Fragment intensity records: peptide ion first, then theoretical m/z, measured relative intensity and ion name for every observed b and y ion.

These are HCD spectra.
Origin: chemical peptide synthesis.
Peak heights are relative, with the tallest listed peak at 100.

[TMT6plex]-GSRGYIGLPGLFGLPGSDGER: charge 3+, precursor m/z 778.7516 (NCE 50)
BEGIN PEAKS
    175.119   76 y1
    181.095   1 y3 2+
    265.666   8 b3 2+
    287.192   10 b1
    294.177   8 b4 2+
    304.162   3 y2
    361.183   100 y3
    374.224   8 b2
    375.708   7 b5 2+
    432.250   4 b6 2+
    460.761   28 b7 2+
    476.210   5 y4
    517.303   15 b8 2+
    530.325   9 b3
    563.242   6 y5
    565.830   9 b9 2+
    587.346   4 b4
    594.340   24 b10 2+
    620.263   18 y6
    650.882   3 b11 2+
    717.316   34 y7
    750.410   7 b5
    863.494   6 b6
    887.422   11 y9
    920.515   26 b7
    1033.599   13 b8
    1034.490   5 y10
    1130.652   2 b9
    1187.673   10 b10
    1204.596   2 y12
    1301.648   3 y13
END PEAKS

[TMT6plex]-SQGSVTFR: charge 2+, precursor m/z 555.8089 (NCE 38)
BEGIN PEAKS
    175.119   100 y1
    317.202   23 b1
    322.187   7 y2
    423.235   7 y3
    445.261   12 b2
    502.282   11 b3
    522.303   3 y4
    589.314   42 b4
    609.336   4 y5
    666.357   15 y6
    688.383   41 b5
    789.430   40 b6
    794.416   12 y7
    936.499   13 b7
END PEAKS

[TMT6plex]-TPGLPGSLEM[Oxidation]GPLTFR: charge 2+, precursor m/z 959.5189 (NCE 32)
BEGIN PEAKS
    175.119   8 y1
    322.187   4 y2
    331.218   100 b1
    485.292   12 b3
    598.376   50 b4
    660.834   15 y12 2+
    690.393   8 y6
    794.414   15 y15 2+
    837.429   4 y7
    1081.609   8 b9
    1320.662   31 y12
    1587.820   31 y15
END PEAKS